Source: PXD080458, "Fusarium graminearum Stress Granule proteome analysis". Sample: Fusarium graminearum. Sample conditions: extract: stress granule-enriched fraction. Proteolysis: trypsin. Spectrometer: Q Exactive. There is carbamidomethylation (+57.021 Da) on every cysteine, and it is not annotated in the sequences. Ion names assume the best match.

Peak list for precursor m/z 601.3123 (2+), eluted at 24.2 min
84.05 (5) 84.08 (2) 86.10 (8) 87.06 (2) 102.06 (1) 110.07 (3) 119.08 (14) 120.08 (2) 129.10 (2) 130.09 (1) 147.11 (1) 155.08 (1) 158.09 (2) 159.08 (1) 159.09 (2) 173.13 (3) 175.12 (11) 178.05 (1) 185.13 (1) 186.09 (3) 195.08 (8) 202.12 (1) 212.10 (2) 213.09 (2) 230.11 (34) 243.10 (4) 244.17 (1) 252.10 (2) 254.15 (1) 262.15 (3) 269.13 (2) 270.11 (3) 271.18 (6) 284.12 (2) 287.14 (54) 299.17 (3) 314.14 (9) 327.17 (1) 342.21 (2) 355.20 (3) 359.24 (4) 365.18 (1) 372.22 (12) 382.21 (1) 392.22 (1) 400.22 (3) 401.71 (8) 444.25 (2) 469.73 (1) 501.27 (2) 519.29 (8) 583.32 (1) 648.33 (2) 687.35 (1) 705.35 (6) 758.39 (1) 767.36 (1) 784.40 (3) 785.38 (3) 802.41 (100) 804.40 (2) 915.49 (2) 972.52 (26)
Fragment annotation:
ion	m/z
y1 +R	175.12
y2 +S	262.15
y5 +GTV	519.29
y6 +E	648.33
y7 +G	705.35
y8 +P	802.41
y8²⁺	401.71
y9 +L	915.49
y10 +G	972.52
b2 +TQ	230.11
b3 +G	287.14
b4 +L	400.22
y1-NH3	158.09
y7-H2O	687.35
y8-H2O	784.40
y8-NH3	785.38
b2-H2O	212.10
b2-NH3	213.09
b3-H2O	269.13
b3-NH3	270.11
b4-H2O	382.21
a2	202.12
a4	372.22
int. PG	155.08
int. GT	159.08
int. QG	186.09
int. PGE	284.12
int. QGL	299.17
imm(E-H2O)	84.05
imm(L/I)	86.10
imm(E)	102.06
Call: TQGLPGEGTVSR (prob. 0.99)
Formula: C49H84N16O19; Monoisotopic mass: 1200.6099 Da; Error: +0.2 ppm; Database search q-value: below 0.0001; Residues the ladder does not order: T1-Q2, G8-V10